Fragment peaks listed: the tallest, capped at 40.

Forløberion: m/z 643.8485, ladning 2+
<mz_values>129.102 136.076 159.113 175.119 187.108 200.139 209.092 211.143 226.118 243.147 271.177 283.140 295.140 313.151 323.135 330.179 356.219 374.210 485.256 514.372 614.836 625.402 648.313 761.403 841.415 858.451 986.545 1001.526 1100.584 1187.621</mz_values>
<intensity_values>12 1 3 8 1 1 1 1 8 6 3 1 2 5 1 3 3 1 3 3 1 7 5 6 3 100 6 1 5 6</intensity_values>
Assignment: VSNKPIYFYR
Certainty: almost certain, 99%
Molecular formula: C62H91N15O15; Calculated mass: 1285.6819 Da; Error: +0.4 ppm; Explained intensity: 74%; Bonds covered: 8 of 9; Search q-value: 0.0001; Order taken from the database: F8-Y9
Identified fragments: y1 +R 175.119, y3 +FY 485.256, y4 +Y 648.313, y5 +I 761.403, y6 +P 858.451, y7 +K 986.545, y8 +N 1100.584, y9 +S 1187.621, b2 +VS 187.108, b3-H2O 283.140, a2 159.113, internal-PI 211.143, internal-NK 243.147, internal-SNK 330.179, internal-PIY 374.210, imm. Y 136.076

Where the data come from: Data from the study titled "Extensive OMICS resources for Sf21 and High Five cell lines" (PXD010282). Organisms in this study: Spodoptera frugiperda and Trichoplusia ni. Recorded for this sample: strain: High Five; material: cells; extract: tryptic peptides, high pH reversed-phase prefractionated; method: MaxQuant Andromeda peak list, HCD FTMS. The sample was digested using trypsin. Note that fragments of known charge are reported as if singly charged.